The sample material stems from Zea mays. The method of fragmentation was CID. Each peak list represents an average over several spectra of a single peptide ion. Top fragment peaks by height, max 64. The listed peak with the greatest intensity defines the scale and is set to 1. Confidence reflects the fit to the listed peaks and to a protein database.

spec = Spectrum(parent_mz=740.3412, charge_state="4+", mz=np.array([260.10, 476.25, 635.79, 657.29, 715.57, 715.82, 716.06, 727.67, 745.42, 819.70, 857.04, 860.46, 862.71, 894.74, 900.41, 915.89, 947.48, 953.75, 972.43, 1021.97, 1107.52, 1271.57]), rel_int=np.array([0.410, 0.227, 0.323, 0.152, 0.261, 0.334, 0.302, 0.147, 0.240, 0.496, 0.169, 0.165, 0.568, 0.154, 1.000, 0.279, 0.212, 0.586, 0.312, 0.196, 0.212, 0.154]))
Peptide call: VC(cam)LEGGYHVLDESTQYC(cam)SDLRPTMK - almost certain
PTMs: carbamidomethylation on C2 and carbamidomethylation on C17; Calculated monoisotopic mass: 2957.3358 Da; Matched intensity: 89%; Backbone bonds with an ion: 13 of 24; Order not fixed by the main ion series: G5-H8, D11-Q15, L20-R21, P22-K25
Ions assigned: 900.41 (y(23)+++), 953.75 (y(24)+++), 862.71 (y(22)+++), 819.70 (y(21)+++), 260.10 (b(2)), 715.82 (y(24)++++ iso1), 635.79 (y(10)++), 972.43 (y(16)++), 716.06 (y(24)++++ iso2), 915.89 (y(15)++), 715.57 (y(24)++++), 745.42 (y(6)), 476.25 (y(4)), 1107.52 (y(9)), 947.48 (y(8)), 1021.97 (y(17)++), 860.46 (y(7))